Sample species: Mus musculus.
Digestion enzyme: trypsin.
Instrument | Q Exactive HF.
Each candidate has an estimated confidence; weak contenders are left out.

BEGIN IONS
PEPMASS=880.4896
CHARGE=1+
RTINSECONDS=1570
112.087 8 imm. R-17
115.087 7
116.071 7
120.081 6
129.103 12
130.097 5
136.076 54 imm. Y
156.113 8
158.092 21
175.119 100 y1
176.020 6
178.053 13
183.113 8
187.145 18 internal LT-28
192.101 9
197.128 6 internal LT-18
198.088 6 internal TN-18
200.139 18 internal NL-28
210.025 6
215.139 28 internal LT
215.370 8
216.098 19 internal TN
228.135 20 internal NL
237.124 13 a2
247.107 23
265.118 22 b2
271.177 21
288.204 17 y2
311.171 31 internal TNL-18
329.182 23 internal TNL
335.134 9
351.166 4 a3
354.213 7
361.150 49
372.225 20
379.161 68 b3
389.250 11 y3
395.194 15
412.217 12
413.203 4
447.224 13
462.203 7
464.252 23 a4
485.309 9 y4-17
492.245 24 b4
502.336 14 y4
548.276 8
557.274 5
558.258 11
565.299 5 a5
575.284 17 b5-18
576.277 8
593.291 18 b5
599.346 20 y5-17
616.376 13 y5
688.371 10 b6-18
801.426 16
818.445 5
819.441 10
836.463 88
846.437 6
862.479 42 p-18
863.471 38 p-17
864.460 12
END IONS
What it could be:
- YTNLTLR, probability 99%
PTMs: none
Molecular formula: C39H65N11O12
Calculated mass: 879.4814 Da
Matched intensity: 60%
Source protein: WD repeat-containing protein 1 (Wdr1, O88342)
Taxon: Mus musculus